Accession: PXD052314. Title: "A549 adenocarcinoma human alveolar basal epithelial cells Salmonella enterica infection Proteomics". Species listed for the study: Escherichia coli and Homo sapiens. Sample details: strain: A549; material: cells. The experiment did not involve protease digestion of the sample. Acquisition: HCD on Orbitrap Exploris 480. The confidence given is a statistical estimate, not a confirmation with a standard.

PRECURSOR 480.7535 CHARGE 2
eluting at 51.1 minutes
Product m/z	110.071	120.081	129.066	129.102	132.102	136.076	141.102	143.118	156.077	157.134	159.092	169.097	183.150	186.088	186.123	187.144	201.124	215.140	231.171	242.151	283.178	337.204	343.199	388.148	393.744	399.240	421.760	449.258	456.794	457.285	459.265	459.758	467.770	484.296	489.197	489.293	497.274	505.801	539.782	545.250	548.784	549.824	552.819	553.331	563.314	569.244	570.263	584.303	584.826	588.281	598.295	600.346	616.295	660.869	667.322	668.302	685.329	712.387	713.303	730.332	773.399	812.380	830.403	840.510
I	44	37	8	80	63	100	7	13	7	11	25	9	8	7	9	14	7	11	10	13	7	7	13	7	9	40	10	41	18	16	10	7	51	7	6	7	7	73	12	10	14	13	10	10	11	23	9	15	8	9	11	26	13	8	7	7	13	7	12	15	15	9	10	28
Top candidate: AGITSDANVL
Chance of being right: 0.99
Mods: none
Explained intensity: 14%
Protein: Proteasome subunit alpha type-4 (PSMA4, P25789)
Protein positions: 77-86
Taxon: Homo sapiens
Neutral mass: 959.492 Da
Ion assignments: 132.10 = y1 +L; 231.17 = y2 +V; 129.07 = b2 +AG; 242.15 = b3 +I; 343.20 = b4 +T; 616.30 = b7 +SDA; 730.33 = b8 +N; 713.30 = b8-NH3; 812.38 = b9-NH3